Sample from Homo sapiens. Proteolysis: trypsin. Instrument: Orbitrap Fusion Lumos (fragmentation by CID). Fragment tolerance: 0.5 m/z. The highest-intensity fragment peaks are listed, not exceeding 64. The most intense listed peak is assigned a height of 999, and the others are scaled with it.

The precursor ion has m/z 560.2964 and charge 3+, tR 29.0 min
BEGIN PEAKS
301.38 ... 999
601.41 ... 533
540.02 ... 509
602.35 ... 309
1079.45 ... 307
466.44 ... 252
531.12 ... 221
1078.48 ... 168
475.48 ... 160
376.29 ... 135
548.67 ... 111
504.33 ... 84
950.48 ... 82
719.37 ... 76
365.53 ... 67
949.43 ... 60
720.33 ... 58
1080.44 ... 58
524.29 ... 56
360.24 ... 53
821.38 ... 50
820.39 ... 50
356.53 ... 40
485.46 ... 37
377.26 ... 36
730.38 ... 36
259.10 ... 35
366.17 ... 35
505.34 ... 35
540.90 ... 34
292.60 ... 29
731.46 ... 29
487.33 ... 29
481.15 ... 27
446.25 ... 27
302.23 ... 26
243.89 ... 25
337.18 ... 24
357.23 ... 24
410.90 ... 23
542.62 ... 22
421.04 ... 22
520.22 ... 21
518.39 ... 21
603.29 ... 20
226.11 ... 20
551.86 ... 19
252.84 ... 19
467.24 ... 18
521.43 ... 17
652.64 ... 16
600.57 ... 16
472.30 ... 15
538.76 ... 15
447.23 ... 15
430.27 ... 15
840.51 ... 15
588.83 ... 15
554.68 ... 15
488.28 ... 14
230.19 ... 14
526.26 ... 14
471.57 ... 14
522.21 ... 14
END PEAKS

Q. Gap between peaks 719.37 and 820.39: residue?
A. Delta = 101.02; match: threonine (T) (residue mass 101.05).

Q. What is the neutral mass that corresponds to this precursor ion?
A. The calculation (m/z − 1.00728) × 3 returns 1677.867 Da.

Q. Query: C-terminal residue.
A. Lysine, symbol K.

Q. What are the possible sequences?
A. (tmt)-SEIC(cam)TEEPQK(tmt) [0.99]

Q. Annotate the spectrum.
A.
y3^2+	301.38
y1	376.29
y1 isotope	377.26
b5^2+	410.90
b2	446.25
b6-H2O^2+	466.44
b6^2+	475.48
y2-NH3	487.33
y2	504.33
y2 isotope	505.34
b7-H2O^2+ or b7-NH3^2+	531.12
b7^2+	540.02
y3	601.41
b4	719.37
y4	730.38
b5	820.39
b6	949.43
b7	1078.48

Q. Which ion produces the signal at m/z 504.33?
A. m/z 504.33 is assigned as y2, that is, the last 2 residues (QK), charge 1+.

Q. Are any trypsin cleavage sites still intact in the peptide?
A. Zero missed sites.

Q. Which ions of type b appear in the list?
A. b2, b4, b5, b6 and b7.

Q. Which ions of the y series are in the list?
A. y1, y2, y3 and y4.